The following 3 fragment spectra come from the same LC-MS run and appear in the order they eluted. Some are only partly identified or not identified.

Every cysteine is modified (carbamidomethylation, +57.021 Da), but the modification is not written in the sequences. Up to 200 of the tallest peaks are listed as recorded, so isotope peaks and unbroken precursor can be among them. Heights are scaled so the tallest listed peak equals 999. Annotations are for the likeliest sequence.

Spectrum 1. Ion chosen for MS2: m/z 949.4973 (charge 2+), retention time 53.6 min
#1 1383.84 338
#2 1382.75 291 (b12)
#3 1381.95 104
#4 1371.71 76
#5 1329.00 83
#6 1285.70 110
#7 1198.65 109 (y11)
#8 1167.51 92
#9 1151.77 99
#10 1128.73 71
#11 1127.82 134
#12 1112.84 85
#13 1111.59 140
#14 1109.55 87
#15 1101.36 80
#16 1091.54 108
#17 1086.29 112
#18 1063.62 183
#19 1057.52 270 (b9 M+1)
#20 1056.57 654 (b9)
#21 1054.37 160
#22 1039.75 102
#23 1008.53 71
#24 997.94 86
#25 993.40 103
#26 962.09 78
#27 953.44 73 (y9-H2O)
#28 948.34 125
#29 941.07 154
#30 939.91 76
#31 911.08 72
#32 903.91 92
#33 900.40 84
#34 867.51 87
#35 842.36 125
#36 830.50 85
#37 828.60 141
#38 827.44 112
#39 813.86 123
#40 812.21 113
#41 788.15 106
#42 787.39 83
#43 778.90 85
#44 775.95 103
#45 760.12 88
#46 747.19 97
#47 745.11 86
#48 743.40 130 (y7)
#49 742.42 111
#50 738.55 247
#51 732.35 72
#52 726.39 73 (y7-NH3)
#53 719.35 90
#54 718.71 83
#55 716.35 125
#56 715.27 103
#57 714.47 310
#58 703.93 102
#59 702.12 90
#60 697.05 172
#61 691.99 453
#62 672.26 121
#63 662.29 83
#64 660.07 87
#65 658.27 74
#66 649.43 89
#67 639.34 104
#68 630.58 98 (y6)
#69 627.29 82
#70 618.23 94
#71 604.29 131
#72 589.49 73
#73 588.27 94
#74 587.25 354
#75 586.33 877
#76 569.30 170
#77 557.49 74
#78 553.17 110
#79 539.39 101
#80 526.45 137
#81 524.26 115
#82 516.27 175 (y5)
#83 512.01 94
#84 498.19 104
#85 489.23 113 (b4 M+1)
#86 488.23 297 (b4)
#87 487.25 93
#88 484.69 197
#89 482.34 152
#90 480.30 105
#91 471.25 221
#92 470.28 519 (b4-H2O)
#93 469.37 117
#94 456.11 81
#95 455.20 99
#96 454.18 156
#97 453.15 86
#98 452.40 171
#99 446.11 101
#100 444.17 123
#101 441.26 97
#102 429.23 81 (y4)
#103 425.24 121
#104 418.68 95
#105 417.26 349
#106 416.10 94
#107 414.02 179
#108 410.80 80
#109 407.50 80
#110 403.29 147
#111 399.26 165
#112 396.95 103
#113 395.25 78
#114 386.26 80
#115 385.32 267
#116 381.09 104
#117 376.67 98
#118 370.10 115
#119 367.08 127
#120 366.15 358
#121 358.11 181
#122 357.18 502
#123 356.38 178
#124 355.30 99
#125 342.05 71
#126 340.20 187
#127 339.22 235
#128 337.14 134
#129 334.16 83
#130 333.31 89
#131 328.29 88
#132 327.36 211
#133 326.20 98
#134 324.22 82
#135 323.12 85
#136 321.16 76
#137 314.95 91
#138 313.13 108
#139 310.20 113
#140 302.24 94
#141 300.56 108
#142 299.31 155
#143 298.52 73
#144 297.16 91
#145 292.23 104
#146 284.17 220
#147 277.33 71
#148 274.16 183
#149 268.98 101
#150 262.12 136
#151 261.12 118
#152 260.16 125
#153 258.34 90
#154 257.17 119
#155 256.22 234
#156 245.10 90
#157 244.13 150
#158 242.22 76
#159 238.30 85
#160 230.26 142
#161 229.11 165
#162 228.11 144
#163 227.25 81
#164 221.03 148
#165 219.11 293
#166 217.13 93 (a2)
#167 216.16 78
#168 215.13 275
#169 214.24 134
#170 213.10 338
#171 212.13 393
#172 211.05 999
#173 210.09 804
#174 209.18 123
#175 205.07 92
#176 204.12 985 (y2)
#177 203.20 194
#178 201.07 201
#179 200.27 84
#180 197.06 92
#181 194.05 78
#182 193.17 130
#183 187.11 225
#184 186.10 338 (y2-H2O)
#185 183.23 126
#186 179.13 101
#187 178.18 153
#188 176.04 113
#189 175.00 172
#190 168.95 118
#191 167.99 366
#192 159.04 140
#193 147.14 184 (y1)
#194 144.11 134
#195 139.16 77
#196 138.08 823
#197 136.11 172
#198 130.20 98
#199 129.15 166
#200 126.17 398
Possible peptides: {"EDENLVINEVINSPKGK": "65%", "EDENVLINEVINSPKGK": "10%"}
The order of two neighbouring residues is in doubt.

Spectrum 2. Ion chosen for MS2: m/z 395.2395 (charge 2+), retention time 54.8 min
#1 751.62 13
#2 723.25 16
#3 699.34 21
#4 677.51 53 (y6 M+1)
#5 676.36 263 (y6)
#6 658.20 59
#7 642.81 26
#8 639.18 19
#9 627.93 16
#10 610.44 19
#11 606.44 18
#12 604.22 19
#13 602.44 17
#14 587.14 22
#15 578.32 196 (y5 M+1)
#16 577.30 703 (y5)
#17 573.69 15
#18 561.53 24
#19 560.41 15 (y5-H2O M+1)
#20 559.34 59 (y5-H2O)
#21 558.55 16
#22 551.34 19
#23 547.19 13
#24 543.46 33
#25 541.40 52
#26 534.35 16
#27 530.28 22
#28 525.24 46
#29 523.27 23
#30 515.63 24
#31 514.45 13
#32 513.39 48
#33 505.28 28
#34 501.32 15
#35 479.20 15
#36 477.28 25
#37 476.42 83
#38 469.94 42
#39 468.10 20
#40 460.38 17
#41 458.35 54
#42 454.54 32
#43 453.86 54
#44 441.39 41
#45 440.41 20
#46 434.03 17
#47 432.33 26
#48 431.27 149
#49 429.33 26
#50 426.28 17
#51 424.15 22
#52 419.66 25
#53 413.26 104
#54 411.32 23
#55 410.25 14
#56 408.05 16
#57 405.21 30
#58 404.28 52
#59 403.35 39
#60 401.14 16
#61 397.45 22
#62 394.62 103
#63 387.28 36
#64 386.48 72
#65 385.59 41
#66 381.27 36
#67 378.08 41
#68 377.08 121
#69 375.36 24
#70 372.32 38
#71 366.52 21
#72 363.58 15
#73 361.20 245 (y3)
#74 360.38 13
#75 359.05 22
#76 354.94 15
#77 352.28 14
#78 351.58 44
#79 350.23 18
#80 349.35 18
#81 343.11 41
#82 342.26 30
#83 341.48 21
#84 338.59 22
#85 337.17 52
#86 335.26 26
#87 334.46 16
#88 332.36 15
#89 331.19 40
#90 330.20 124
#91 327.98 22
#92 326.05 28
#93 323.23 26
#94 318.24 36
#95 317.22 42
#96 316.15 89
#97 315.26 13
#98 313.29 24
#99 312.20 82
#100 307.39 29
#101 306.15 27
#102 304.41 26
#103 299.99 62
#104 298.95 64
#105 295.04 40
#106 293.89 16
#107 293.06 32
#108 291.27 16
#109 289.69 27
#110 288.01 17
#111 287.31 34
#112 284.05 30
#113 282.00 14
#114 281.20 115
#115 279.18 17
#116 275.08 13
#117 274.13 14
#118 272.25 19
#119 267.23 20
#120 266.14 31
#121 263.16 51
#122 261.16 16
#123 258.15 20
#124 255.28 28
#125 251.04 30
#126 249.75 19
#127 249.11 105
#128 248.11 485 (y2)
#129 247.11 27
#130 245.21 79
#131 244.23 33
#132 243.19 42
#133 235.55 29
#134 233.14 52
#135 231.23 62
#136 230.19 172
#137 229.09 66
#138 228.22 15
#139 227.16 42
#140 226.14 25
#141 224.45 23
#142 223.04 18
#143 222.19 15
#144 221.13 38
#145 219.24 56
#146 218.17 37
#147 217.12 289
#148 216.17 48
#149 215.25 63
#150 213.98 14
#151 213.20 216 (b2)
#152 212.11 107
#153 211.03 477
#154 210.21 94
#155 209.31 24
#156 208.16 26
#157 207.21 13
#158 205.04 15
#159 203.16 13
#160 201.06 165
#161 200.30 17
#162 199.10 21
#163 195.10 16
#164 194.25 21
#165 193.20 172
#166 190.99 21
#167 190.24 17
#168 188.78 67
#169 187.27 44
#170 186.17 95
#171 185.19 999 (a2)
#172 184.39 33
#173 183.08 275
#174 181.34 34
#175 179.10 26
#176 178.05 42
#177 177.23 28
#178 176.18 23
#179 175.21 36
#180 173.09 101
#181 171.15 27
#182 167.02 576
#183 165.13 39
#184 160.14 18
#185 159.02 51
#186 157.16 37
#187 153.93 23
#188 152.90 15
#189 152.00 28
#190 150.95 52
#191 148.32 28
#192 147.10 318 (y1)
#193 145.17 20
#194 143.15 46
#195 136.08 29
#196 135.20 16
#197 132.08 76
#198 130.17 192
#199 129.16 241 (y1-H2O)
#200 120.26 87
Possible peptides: {"LVTDLTK": "95%"}
Precursor mass error: +0.1 ppm | Backbone bonds with an ion: 5 of 6 | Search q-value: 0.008

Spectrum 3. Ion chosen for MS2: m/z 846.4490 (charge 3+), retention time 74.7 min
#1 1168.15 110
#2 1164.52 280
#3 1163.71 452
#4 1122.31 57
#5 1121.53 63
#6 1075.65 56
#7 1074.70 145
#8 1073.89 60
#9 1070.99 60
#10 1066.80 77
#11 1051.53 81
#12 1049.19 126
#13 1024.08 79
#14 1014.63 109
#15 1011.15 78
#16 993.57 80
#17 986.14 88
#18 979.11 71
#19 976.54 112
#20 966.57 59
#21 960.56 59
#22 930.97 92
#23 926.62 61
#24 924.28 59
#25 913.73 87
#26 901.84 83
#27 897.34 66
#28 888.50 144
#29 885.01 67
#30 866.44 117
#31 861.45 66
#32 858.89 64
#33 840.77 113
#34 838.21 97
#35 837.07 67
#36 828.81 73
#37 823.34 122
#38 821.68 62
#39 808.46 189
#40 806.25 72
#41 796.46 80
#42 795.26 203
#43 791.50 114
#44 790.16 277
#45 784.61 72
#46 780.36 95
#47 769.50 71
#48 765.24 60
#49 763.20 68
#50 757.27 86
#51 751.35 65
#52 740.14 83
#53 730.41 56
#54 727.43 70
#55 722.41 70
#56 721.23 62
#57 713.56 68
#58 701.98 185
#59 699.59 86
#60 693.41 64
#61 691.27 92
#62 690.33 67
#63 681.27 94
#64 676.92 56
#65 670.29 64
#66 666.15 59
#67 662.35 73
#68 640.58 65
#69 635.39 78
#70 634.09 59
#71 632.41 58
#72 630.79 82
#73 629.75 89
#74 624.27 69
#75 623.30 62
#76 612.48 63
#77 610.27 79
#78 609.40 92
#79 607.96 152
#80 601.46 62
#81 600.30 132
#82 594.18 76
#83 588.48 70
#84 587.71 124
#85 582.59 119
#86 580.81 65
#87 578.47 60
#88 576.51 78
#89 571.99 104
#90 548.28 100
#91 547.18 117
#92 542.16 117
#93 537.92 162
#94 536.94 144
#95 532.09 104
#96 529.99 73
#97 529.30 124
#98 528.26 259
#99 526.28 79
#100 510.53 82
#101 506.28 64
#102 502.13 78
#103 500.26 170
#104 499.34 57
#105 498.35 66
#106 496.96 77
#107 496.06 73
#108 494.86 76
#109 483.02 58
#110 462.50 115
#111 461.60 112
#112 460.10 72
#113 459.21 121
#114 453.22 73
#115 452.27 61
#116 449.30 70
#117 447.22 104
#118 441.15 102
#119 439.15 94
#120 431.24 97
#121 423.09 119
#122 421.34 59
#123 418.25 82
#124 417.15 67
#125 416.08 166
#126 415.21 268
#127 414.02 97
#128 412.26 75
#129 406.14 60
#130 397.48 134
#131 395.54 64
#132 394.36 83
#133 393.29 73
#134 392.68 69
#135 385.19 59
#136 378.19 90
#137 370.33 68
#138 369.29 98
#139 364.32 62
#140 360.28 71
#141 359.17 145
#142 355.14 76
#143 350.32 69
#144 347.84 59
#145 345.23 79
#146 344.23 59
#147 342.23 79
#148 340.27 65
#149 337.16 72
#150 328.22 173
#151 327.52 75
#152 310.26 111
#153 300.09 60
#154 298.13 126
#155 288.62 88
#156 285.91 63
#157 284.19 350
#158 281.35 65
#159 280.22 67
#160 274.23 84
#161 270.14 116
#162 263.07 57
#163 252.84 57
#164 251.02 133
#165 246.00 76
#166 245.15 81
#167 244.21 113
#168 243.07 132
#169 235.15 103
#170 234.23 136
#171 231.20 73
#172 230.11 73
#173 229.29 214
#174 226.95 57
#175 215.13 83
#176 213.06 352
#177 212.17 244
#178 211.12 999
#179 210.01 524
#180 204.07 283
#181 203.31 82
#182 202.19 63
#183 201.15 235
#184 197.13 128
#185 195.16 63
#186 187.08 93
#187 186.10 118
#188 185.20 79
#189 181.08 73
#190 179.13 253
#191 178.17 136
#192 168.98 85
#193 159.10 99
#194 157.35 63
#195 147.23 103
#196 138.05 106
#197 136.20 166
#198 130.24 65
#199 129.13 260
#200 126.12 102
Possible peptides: unassigned

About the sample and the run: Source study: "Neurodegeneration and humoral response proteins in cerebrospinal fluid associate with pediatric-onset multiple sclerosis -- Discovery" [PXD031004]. Taxonomy: Homo sapiens. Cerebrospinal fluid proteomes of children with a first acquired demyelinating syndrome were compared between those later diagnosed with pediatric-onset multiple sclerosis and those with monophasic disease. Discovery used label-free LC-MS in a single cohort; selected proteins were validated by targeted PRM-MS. Recorded for this sample: material: cerebrospinal fluid; time: first demyelinating attack. For digestion, trypsin was used. The instrument was Orbitrap Fusion. Fragment tolerance: 0.5 m/z.